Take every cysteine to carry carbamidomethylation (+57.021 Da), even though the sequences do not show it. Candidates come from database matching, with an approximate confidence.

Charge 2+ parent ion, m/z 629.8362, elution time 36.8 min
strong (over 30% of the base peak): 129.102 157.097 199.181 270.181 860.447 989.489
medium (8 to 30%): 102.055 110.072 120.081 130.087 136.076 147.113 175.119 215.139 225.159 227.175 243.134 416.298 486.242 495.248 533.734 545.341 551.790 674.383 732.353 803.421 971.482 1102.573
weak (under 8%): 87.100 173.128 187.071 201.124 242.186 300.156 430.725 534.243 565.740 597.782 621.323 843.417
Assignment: (+43.01)-LLEGEEERLK
Chance of being right: 99%
Mods: carbamylation on the N-terminus; Precursor error: +1.1 ppm; Matched intensity: 78%; Bond coverage: 8 of 9; Residues whose order the peaks leave open: R8-L9
Identified fragments: 147.113 y1; 416.298 y3; 545.341 y4; 674.383 y5; 803.421 y6; 860.447 y7; 430.725 y7++; 989.489 y8; 495.248 y8++; 1102.573 y9; 551.790 y9++; 157.097 b1; 270.181 b2; 130.087 y1-NH3; 843.417 y7-NH3; 971.482 y8-H2O; 486.242 y8-H2O++; 129.102 a1; 242.186 a2; 621.323 precursor-NH3++; 187.071 internal-EG; 215.139 internal-LE-CO; 243.134 internal-LE; 300.156 internal-LEG; 102.055 Imm-E

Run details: The sample is from Homo sapiens. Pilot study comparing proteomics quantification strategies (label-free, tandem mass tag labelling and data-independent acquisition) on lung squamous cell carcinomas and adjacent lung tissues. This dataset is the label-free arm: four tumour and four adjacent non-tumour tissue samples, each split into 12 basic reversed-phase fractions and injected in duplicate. For digestion, trypsin was used. The technique used to fragment the peptides was HCD.